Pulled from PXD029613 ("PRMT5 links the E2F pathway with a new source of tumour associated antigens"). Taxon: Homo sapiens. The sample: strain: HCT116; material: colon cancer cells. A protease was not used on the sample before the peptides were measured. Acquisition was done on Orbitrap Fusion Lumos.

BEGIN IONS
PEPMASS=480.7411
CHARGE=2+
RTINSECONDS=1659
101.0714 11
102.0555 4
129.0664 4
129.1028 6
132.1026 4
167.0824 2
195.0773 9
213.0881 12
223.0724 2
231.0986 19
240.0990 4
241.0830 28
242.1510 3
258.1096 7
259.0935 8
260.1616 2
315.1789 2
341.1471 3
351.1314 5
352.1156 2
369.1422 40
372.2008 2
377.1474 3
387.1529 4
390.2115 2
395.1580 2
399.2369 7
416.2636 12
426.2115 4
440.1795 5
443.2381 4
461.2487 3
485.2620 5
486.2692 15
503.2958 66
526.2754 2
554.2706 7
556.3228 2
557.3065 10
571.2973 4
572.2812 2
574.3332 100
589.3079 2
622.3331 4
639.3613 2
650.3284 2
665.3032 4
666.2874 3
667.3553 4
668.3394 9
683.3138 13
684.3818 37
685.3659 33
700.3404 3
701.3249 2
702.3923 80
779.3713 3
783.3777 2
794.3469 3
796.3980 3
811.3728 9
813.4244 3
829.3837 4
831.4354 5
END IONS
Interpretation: EEQASRQI
Probability correct: 0.99
Elemental formula: C38H65N13O16 | Theoretical neutral mass: 959.4672 Da | Share of listed intensity explained: 82% | Backbone bonds with an ion: 7 of 7 | Source protein: Kinesin-like protein KIF2C (KIF2C, Q99661) | Residues: 711-718 | Taxon: Homo sapiens | Neutral mass: 959.468 Da | Order taken from the database: none
Peak assignments: 132.1026 = y1, 260.1616 = y2, 416.2636 = y3, 503.2958 = y4, 574.3332 = y5, 702.3923 = y6, 831.4354 = y7, 259.0935 = b2, 387.1529 = b3, 701.3249 = b6, 829.3837 = b7, 242.1510 = y2-H2O, 399.2369 = y3-NH3, 486.2692 = y4-NH3, 556.3228 = y5-H2O, 557.3065 = y5-NH3, 684.3818 = y6-H2O, 685.3659 = y6-NH3, 813.4244 = y7-H2O, 241.0830 = b2-H2O, 369.1422 = b3-H2O, 440.1795 = b4-H2O, 683.3138 = b6-H2O, 811.3728 = b7-H2O, 102.0555 = a1, 231.0986 = a2, 240.0990 = int. EQ-H2O, 258.1096 = int. EQ, 315.1789 = int. ASR, 372.2008 = int. SRQ, 443.2381 = int. QASR, 101.0714 = immonium Q